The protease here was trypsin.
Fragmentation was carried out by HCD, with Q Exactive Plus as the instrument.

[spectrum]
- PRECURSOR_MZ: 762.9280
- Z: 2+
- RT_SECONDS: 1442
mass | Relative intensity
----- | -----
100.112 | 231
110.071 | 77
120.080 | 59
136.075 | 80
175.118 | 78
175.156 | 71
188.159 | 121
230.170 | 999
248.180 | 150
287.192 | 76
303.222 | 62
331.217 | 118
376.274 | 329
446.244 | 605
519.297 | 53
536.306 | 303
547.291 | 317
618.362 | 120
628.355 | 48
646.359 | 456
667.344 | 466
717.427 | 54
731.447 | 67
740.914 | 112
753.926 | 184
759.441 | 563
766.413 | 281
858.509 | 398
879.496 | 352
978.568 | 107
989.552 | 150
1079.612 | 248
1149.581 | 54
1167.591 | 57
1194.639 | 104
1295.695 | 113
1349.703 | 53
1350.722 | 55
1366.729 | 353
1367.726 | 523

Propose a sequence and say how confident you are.
[TMT6plex]-TDTVLVMC[Carbamidomethyl]K[TMT6plex] - secure

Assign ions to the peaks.
230.170 intact tag, 303.222 a1+, 331.217 b1+, 376.274 y1+, 446.244 b2+, 519.297 a3+, 536.306 y2+, 547.291 b3+, 618.362 a4+, 628.355 b4-H2O+, 646.359 b4+, 667.344 y3+, 731.447 a5+, 753.926 precursor-H2O++, 759.441 b5+, 766.413 y4+, 858.509 b6+, 879.496 y5+, 978.568 y6+, 989.552 b7+, 1079.612 y7+, 1149.581 b8+, 1194.639 y8+